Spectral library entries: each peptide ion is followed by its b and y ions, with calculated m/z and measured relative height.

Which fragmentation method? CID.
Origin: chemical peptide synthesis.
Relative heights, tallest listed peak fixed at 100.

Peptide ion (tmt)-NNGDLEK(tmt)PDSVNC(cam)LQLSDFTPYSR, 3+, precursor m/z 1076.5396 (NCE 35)
344.213	2	b1
385.695	1	y6++
458.256	1	b2
486.725	4	y8++
515.278	4	b3
522.267	13	y4
607.296	1	y10++
615.348	25	b7++
623.315	6	y5
630.304	32	b4
721.388	100	b9++
743.389	6	b5
743.853	2	y12++
764.904	8	b10++
770.383	8	y6
800.875	9	y13++
814.438	6	b11++
871.460	7	b12++
872.431	22	b6
885.410	3	y7
893.925	2	y15++
951.439	10	y16++
972.442	7	y8
999.965	4	y17++
1008.017	5	b14++
1085.526	2	y9
1178.594	18	y18++
1213.585	10	y10
1229.689	15	b7
1243.115	4	y19++
1299.657	33	y20++
1303.152	11	b19++
1326.669	6	y11
1353.676	9	b20++
1385.681	6	y22++
1441.769	2	b9
1442.703	9	y23++
1483.734	1	b22++
1486.699	8	y12
1527.250	9	b23++
1528.801	15	b10
1600.742	7	y13
1699.811	2	y14
1786.843	31	y15
1901.870	1	y16
1998.923	9	y17

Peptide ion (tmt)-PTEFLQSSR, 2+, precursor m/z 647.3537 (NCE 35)
262.151	5	y2
295.666	2	y5++
327.223	2	b1
349.183	11	y3
428.271	16	b2
433.722	16	y7++
477.242	17	y4
557.313	100	b3
590.326	27	y5
704.382	90	b4
737.394	93	y6
817.466	83	b5
866.437	20	y7
945.524	74	b6
967.484	19	y8
1032.556	27	b7
1119.588	41	b8

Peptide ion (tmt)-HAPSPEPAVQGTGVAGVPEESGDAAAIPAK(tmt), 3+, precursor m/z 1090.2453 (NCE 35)
367.229	1	b1
376.276	7	y1
438.266	2	b2
473.253	1	b7++
508.772	1	b8++
544.366	60	y3
558.306	3	b9++
622.351	5	b4
650.846	2	b11++
657.450	8	y4
701.370	5	b12++
719.404	2	b5
728.487	9	y5
729.881	10	b13++
742.893	12	y13++
779.415	25	b14++
792.428	3	y14++
799.524	6	y6
814.933	24	b15++
820.938	1	y15++
843.444	51	b16++
848.446	9	b6
856.457	1	y16++
870.561	11	y7
892.978	49	b17++
905.991	5	y17++
934.502	1	y18++
941.505	8	b18++
985.588	3	y8
1013.536	3	y20++
1016.536	4	b8
1042.609	7	y9
1070.547	6	b20++
1114.063	4	b21++
1115.605	8	b9
1129.641	5	y10
1142.574	2	b22++
1200.087	19	b23++
1211.145	6	y24++
1235.606	11	b24++
1243.663	6	b10
1258.684	3	y11
1271.125	22	b25++
1300.685	2	b11
1306.643	36	b26++
1324.193	2	y26++
1363.185	100	b27++
1401.732	2	b12
1447.230	3	b29++
1451.753	2	y29++
1458.754	3	b13
1484.779	72	y13
1557.822	3	b14
1628.859	5	b15
1640.869	7	y15
1711.906	3	y16
1784.949	16	b17

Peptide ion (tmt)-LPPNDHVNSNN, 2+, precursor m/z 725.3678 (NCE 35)
342.657	1	y6++
343.254	27	b1
440.307	2	b2
448.179	5	y4
452.248	20	b6++
501.782	22	b7++
547.247	2	y5
554.244	2	y10++
558.804	22	b8++
602.320	15	b9++
651.403	9	b4
659.341	39	b10++
684.306	100	y6
766.430	17	b5
799.333	1	y7
903.489	14	b6
1002.557	24	b7
1010.429	2	y9
1107.481	32	y10
1116.600	2	b8

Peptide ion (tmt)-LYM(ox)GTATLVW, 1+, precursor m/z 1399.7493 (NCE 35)
506.318	3	b2
589.334	2	y5
653.353	2	b3
747.404	3	y7
811.422	4	b5
882.459	9	b6
983.507	13	b7
1096.591	35	b8
1195.659	100	b9

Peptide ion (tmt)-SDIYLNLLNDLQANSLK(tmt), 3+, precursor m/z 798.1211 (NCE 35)
376.276	100	y1
489.360	45	y2
545.313	9	b3
576.392	27	y3
672.888	18	y10++
690.435	55	y4
708.377	18	b4
729.430	9	y11++
761.472	64	y5
786.451	55	y12++
821.461	27	b5
842.993	9	y13++
889.530	27	y6
935.504	27	b6
1048.588	27	b7
1117.641	9	y8
1161.672	18	b8

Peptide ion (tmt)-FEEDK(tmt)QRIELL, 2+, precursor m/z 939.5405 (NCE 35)
377.239	5	b1
506.281	13	b2
564.869	45	y7++
618.337	2	b6++
622.382	7	y8++
635.324	14	b3
643.414	6	y5
686.904	12	y9++
696.388	27	b7++
750.351	92	b4
751.425	25	y10++
752.930	9	b8++
771.472	5	y6
817.451	100	b9++
873.993	46	b10++
1107.609	5	b5
1128.730	87	y7
1235.667	5	b6
1243.757	14	y8
1372.800	11	y9
1501.842	7	y10